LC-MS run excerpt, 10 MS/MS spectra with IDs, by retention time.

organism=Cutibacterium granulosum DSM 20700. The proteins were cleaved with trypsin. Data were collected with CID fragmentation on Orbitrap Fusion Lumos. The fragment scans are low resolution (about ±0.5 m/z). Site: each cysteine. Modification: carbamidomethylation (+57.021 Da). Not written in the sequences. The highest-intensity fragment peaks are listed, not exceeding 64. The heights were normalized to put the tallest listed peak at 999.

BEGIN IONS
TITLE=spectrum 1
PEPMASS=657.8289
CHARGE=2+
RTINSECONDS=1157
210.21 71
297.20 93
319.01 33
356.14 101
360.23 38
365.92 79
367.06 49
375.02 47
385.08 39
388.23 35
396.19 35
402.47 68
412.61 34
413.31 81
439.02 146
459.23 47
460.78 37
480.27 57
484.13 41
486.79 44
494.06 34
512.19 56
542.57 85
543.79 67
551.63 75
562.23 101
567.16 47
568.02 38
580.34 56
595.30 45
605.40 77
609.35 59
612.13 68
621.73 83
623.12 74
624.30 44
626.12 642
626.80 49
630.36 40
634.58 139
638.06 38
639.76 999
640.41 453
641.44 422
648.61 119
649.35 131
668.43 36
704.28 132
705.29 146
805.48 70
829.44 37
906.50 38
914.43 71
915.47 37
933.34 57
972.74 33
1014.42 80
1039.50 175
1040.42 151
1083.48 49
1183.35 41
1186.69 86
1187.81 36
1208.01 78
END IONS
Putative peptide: KM[Oxidation]SFTGSTQVGR
Estimated probability: 90%
Next best: none close
Mods: oxidation on M2
Molecular formula: C54H91N17O19S
Theoretical neutral mass: 1313.6398 Da
Error: +2.6 ppm
Bond coverage: 7 of 11
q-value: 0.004
Fragment assignments: 459.23 (y4) | 630.36 (y6-NH3) | 648.61 (parent-H2O²⁺) | 668.43 (b6) | 704.28 (y7) | 805.48 (y8) | 1039.50 (y10) | 1083.48 (b10) | 1186.69 (y11) | 1187.81 (y11+i)

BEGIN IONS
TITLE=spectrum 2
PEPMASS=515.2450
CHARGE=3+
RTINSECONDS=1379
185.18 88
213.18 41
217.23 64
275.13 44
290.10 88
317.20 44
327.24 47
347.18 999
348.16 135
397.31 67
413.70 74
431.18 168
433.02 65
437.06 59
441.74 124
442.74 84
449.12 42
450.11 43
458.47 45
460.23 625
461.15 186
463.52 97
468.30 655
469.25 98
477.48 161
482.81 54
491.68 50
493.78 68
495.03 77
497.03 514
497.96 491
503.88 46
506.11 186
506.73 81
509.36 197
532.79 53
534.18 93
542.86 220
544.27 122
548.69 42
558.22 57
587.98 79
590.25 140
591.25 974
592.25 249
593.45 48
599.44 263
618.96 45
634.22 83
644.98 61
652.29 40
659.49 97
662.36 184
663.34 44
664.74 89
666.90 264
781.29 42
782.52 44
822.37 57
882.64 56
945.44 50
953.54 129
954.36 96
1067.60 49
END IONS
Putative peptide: IEAHSENTAMIGDR
Estimated probability: 99%
Next best: none close
Mods: none
Molecular formula: C62H102N20O24S
Theoretical neutral mass: 1542.7097 Da
Error: +2.3 ppm
Bond coverage: 7 of 13
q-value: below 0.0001
Fragment assignments: 290.10 (y2) | 347.18 (y3) | 441.74 (b8²⁺) | 460.23 (y4) | 461.15 (y4+i) | 468.30 (b9-H2O²⁺) | 477.48 (b9²⁺) | 503.88 (y9²⁺) | 509.36 (parent-H2O³⁺) | 534.18 (b10-NH3²⁺ or b10-H2O²⁺) | 542.86 (b10²⁺) | 590.25 (b11-H2O²⁺) | 591.25 (y5) | 592.25 (y5+i) | 599.44 (b11²⁺) | 662.36 (y6) | 663.34 (y6+i) | 781.29 (b7) | 953.54 (b9) | 954.36 (b9+i)

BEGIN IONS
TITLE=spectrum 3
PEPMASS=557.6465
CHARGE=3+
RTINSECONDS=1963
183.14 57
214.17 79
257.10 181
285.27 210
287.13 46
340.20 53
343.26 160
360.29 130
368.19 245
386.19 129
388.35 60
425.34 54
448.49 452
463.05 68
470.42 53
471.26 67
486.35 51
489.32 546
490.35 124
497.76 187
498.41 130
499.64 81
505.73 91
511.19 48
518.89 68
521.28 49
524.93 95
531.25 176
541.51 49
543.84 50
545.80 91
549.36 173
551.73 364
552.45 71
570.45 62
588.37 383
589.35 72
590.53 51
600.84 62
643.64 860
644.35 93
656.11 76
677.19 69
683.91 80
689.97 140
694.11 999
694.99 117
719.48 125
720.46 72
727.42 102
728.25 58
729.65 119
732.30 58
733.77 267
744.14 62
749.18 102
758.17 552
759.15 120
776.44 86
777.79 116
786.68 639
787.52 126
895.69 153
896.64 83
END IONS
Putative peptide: VGGATYQVPVEVKPAR
Estimated probability: 99%
Next best: none close
Mods: none
Molecular formula: C75H123N21O22
Theoretical neutral mass: 1669.9152 Da
Error: +1.5 ppm
Bond coverage: 11 of 15
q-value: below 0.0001
Fragment assignments: 214.17 (b3) | 285.27 (b4) | 343.26 (y3) | 386.19 (b5) | 448.49 (y8²⁺) | 471.26 (y4) | 497.76 (y9²⁺) | 505.73 (y14³⁺) | 524.93 (y15³⁺) | 531.25 (b6-H2O) | 549.36 (b6) | 552.45 (y5-H2O) | 570.45 (y5) | 600.84 (b12²⁺) | 643.64 (y11²⁺) | 694.11 (y12²⁺) | 729.65 (y13²⁺) | 749.18 (b15²⁺ or y14-H2O²⁺) | 758.17 (y14²⁺) | 776.44 (b8) | 786.68 (y15²⁺) | 895.69 (y8) | 896.64 (y8+i)

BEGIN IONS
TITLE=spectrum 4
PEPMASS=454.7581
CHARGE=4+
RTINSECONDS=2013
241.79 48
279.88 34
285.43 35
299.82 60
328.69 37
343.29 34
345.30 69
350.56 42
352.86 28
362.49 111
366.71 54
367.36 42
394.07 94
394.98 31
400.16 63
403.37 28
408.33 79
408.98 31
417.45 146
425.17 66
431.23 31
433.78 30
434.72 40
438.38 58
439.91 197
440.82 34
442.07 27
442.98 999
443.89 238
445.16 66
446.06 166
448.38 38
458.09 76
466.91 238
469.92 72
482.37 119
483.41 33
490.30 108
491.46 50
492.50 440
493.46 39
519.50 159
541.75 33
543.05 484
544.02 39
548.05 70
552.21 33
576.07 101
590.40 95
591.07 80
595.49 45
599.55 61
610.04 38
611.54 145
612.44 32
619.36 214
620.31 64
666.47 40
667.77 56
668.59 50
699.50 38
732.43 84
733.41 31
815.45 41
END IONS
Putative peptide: REGFELTVGKPQVVTR
Estimated probability: 99%
Next best: none close
Mods: none
Molecular formula: C80H134N24O24
Theoretical neutral mass: 1815.0003 Da
Error: +1.7 ppm
Bond coverage: 7 of 15
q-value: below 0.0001
Fragment assignments: 343.29 (b3) | 362.49 (y10³⁺) | 417.45 (b7²⁺) | 442.98 (y8²⁺) | 466.91 (b8²⁺) | 490.30 (b4) | 492.50 (y9²⁺) | 543.05 (y10²⁺) | 590.40 (y11-H2O²⁺) | 619.36 (b5) | 620.31 (b5+i) | 699.50 (y6) | 732.43 (b6) | 733.41 (b6+i)

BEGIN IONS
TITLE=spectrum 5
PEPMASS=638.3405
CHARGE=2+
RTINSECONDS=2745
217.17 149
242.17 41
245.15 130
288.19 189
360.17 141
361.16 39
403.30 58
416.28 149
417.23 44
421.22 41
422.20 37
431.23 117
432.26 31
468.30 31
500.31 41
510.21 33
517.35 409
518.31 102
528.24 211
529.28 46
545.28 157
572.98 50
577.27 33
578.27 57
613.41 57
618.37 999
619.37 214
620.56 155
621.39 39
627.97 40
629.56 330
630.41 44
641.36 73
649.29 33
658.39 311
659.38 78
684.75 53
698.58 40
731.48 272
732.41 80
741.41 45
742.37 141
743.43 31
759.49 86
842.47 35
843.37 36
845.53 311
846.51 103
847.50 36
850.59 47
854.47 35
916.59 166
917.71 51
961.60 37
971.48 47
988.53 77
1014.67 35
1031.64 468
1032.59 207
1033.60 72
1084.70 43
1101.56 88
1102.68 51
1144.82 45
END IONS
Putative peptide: MLDANLTTQLR
Estimated probability: 99%
Next best: none close
Mods: none
Molecular formula: C53H94N16O18S
Theoretical neutral mass: 1274.6653 Da
Error: +0.9 ppm
Bond coverage: 10 of 10
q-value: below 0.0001
Fragment assignments: 217.17 (a2) | 245.15 (b2) | 288.19 (y2) | 360.17 (b3) | 361.16 (b3+i) | 403.30 (a4) | 416.28 (y3) | 417.23 (y3+i) | 431.23 (b4) | 432.26 (b4+i) | 500.31 (y4-NH3) | 517.35 (y4) | 518.31 (y4+i) | 528.24 (b5-NH3) | 529.28 (b5-NH3+i) | 545.28 (b5) | 572.98 (y10²⁺) | 618.37 (y5) | 619.37 (y5+i) | 629.56 (parent-H2O²⁺) | 641.36 (b6-NH3) | 658.39 (b6) | 659.38 (b6+i) | 731.48 (y6) | 732.41 (y6+i) | 741.41 (b7-H2O) | 742.37 (b7-NH3) | 743.43 (b7-NH3+i) | 759.49 (b7) | 842.47 (b8-H2O) | 843.37 (b8-NH3) | 845.53 (y7) | 846.51 (y7+i) | 916.59 (y8) | 917.71 (y8+i) | 971.48 (b9-NH3) | 988.53 (b9) | 1031.64 (y9) | 1032.59 (y9+i) | 1101.56 (b10) | 1102.68 (b10+i) | 1144.82 (y10)

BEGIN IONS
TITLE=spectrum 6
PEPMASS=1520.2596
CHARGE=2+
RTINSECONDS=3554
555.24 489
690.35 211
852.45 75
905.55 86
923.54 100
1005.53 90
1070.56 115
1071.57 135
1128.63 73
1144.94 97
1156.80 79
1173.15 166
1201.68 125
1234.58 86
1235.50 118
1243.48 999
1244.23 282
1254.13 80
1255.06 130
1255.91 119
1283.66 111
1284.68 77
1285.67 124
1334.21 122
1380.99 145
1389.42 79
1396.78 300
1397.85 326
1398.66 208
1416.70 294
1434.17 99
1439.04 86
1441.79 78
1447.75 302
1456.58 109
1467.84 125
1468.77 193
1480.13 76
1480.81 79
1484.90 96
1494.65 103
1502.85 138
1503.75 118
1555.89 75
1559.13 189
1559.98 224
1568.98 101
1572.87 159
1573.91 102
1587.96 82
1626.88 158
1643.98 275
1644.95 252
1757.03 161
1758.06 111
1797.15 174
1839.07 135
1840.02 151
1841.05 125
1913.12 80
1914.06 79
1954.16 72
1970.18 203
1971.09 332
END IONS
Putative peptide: AHACDPLSAFGGVIATNRPVSVEMANQVK
Estimated probability: 99%
Next best: none close
Mods: only the fixed ones
Molecular formula: C130H211N39O41S2
Theoretical neutral mass: 3038.5066 Da
Error: -0.6 ppm
Bond coverage: 15 of 28
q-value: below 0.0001
Fragment assignments: 555.24 (b5) | 690.35 (y6) | 852.45 (b8) | 905.55 (b9-H2O) | 923.54 (b9) | 1005.53 (y9) | 1070.56 (b10) | 1156.80 (a12) | 1201.68 (y11) | 1243.48 (y24²⁺) | 1283.66 (b13) | 1284.68 (b13+i) | 1380.99 (y26²⁺) | 1396.78 (b14) | 1397.85 (b27²⁺) | 1467.84 (b15) | 1484.90 (y28²⁺) | 1555.89 (y14-NH3) | 1568.98 (b16) | 1572.87 (y14) | 1573.91 (y14+i) | 1626.88 (y15-NH3) | 1643.98 (y15) | 1644.95 (y15+i) | 1757.03 (y16) | 1758.06 (y16+i) | 1839.07 (b18 or y17-NH3) | 1913.12 (y18) | 1914.06 (y18+i) | 1970.18 (y19)

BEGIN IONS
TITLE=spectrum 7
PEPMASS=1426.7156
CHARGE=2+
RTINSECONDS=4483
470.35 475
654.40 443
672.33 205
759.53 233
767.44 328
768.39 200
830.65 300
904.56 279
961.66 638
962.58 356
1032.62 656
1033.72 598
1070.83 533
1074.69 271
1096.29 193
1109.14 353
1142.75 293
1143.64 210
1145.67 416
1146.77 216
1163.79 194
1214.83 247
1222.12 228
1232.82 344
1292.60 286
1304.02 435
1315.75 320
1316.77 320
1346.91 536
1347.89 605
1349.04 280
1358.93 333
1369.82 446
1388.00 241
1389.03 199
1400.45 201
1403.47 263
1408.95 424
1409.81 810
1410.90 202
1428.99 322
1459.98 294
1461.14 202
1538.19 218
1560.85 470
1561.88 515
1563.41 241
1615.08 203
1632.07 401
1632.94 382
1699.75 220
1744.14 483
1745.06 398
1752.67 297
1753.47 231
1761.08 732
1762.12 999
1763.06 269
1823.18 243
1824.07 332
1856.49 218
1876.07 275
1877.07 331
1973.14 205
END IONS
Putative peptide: DMGLVSQVFDEATLNSLAGHLAIGHTR
Estimated probability: 90%
Next best: none close
Mods: none
Molecular formula: C123H198N36O40S
Theoretical neutral mass: 2851.4287 Da
Error: -4.2 ppm
Bond coverage: 16 of 26
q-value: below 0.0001
Fragment assignments: 470.35 (y4) | 654.40 (y6) | 767.44 (y7) | 768.39 (y7+i) | 830.65 (b8) | 904.56 (y8) | 961.66 (y9) | 962.58 (y9+i) | 1032.62 (y10) | 1074.69 (b10-H2O) | 1145.67 (y11) | 1146.77 (y11+i) | 1214.83 (y12-H2O) | 1232.82 (y12) | 1292.60 (b12) | 1304.02 (y25²⁺) | 1346.91 (y13) | 1459.98 (y14) | 1461.14 (y14+i) | 1560.85 (y15) | 1561.88 (y15+i) | 1615.08 (y16-NH3) | 1632.07 (y16) | 1632.94 (y16+i) | 1761.08 (y17) | 1876.07 (y18) | 1877.07 (y18+i)

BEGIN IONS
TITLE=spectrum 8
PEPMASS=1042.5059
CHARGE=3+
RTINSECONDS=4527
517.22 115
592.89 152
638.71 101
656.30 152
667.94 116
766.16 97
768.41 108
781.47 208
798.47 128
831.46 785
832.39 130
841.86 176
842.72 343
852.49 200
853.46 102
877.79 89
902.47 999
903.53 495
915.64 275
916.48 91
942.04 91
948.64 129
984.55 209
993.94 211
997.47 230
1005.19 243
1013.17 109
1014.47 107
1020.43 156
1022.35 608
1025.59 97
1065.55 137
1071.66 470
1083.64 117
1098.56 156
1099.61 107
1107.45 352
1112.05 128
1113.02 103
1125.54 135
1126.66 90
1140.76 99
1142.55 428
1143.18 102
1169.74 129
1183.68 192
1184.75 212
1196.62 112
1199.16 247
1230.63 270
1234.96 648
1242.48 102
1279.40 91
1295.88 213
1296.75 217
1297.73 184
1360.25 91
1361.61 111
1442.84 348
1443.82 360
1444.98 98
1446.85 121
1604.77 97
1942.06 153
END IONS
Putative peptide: WDGWIALAAVGQASEEELDAELDRDHTK
Estimated probability: 90%
Next best: none close
Mods: none
Molecular formula: C136H205N37O48
Theoretical neutral mass: 3124.4738 Da
Error: +7.1 ppm
Bond coverage: 8 of 27
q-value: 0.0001
Fragment assignments: 517.22 (a4) | 656.30 (y5) | 842.72 (b16²⁺ or b7) | 984.55 (b9) | 993.94 (y17²⁺ or b27³⁺) | 1022.35 (y18²⁺) | 1065.55 (b10-H2O) | 1071.66 (y19²⁺) | 1083.64 (b10) | 1107.45 (y20²⁺) | 1140.76 (b11) | 1142.55 (y21²⁺) | 1199.16 (y22²⁺) | 1234.96 (y23²⁺)

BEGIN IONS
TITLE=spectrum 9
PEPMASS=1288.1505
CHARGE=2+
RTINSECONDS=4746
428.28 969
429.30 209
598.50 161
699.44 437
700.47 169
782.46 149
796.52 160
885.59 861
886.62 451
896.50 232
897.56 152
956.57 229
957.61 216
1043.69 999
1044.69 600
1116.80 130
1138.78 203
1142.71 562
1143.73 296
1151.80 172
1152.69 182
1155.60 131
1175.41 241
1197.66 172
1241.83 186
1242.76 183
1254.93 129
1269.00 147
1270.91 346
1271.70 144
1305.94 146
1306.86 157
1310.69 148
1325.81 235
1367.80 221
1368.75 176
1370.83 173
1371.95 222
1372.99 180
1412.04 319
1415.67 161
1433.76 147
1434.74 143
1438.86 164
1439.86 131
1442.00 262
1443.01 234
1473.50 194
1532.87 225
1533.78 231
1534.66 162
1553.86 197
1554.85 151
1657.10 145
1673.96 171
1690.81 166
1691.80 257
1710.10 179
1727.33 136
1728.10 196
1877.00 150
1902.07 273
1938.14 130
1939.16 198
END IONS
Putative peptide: MVSEEVSGTDVAEVVSAWTGIPVGR
Estimated probability: 90%
Next best: none close
Mods: none
Molecular formula: C111H179N29O39S
Theoretical neutral mass: 2574.2636 Da
Error: +8.9 ppm
Bond coverage: 10 of 24
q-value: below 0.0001
Fragment assignments: 428.28 (y4) | 598.50 (y6) | 699.44 (y7) | 700.47 (y7+i) | 885.59 (y8) | 886.62 (y8+i) | 956.57 (y9) | 1043.69 (y10) | 1044.69 (y10+i) | 1142.71 (y11) | 1143.73 (y11+i) | 1241.83 (y12) | 1242.76 (y12+i) | 1370.83 (y13) | 1415.67 (b14-H2O) | 1433.76 (b14) | 1434.74 (b14+i) | 1442.00 (y14) | 1443.01 (y14+i) | 1532.87 (b15) | 1533.78 (b15+i) | 1690.81 (b17) | 1877.00 (b18)

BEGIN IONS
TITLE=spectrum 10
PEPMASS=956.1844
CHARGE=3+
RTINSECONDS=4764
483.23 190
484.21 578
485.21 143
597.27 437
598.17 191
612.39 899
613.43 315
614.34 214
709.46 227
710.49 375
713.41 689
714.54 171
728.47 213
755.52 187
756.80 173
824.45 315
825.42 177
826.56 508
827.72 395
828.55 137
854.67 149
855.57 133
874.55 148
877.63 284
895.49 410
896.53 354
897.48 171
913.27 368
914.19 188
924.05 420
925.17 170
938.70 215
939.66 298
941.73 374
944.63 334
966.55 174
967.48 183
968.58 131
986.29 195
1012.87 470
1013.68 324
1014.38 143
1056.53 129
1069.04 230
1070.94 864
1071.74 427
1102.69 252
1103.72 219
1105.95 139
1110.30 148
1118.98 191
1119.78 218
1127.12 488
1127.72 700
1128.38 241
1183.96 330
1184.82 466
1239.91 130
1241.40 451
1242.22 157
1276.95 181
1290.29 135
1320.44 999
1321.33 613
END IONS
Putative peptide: QVSADLLDLSAVAADASHYLLTPGALVR
Estimated probability: 99%
Next best: none close
Mods: none
Molecular formula: C127H208N34O41
Theoretical neutral mass: 2865.5236 Da
Error: +2.7 ppm
Bond coverage: 16 of 27
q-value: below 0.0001
Fragment assignments: 483.23 (b5-H2O) | 612.39 (y6) | 613.43 (y6+i) | 709.46 (b7-H2O) | 713.41 (y7) | 714.54 (y7+i) | 756.80 (y14²⁺) | 824.45 (b8-H2O) | 826.56 (y8) | 877.63 (y17²⁺) | 913.27 (y18²⁺) | 939.66 (y9) | 1012.87 (y20²⁺) | 1070.94 (y21²⁺) | 1102.69 (y10) | 1103.72 (y10+i) | 1127.12 (y22²⁺) | 1128.38 (b22²⁺) | 1183.96 (y23²⁺) | 1239.91 (y11) | 1241.40 (y24²⁺) | 1276.95 (y25²⁺) | 1320.44 (y26²⁺)